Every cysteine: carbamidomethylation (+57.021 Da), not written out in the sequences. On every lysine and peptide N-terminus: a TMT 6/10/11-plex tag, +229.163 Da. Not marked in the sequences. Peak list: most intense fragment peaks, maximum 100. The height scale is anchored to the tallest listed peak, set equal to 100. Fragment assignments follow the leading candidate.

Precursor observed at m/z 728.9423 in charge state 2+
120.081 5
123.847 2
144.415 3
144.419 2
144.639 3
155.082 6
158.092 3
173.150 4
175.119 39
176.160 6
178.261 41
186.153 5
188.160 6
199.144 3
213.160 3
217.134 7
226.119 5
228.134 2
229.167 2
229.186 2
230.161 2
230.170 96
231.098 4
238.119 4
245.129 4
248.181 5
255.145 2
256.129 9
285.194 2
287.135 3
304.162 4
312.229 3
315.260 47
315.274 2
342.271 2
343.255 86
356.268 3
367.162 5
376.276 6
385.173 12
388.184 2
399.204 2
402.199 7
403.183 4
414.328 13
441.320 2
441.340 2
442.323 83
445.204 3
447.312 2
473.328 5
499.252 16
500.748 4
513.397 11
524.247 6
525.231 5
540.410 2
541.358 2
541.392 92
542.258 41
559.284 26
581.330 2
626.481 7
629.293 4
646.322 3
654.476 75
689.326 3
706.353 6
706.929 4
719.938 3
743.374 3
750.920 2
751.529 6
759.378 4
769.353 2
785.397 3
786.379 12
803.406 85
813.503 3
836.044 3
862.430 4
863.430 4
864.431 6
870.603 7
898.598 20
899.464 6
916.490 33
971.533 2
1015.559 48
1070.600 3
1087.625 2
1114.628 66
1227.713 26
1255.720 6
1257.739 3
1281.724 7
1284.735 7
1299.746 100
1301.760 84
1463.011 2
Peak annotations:
120.08: imm. F
155.08: internal PG
158.09: y1-NH3
175.12: y1
199.14: internal VV
213.16: internal VL
217.13: internal PF-CO
230.17: intact tag
231.10: internal TE
238.12: internal PGT-H2O
245.13: internal PF
256.13: internal PGT
287.14: y2-NH3
304.16: y2
312.23: internal VVL
315.26: a1
343.26: b1
385.17: internal PGTE
388.18: y3-NH3
399.20: internal PFPG
414.33: a2
442.32: b2
445.20: y4-NH3
513.40: a3
541.39: b3
542.26: y5-NH3
559.28: y5
626.48: a4
629.29: internal PFPGTE
654.48: b4
689.33: y6-NH3
706.35: y6
719.94: parent-H2O^2
751.53: b5
785.40: y7-H2O
786.38: y7-NH3
803.41: y7
870.60: a6
898.60: b6
899.46: y8-NH3
916.49: y8
1015.56: y9
1114.63: y10
Best candidate: LVVLPFPGTER (prob. 99%)
Mods: only the fixed ones; Elemental formula: C66[13C]4H114N15[15N]O17; Theoretical neutral mass: 1455.8652 Da; Precursor error: +3.3 ppm; Matched intensity: 69%; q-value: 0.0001; Neutral mass: 1455.870 Da

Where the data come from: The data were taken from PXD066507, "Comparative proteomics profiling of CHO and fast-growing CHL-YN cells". In terms of species, the sample is from Cricetulus griseus. Recorded for this sample: tmt channels: CHO-K1-IgG cells, CHL-YN-IgG cells, lung tissue (triplicates); fraction: 24. The protease here was trypsin. The peptide ions were fragmented by HCD; the mass spectrometer was Orbitrap Fusion Lumos.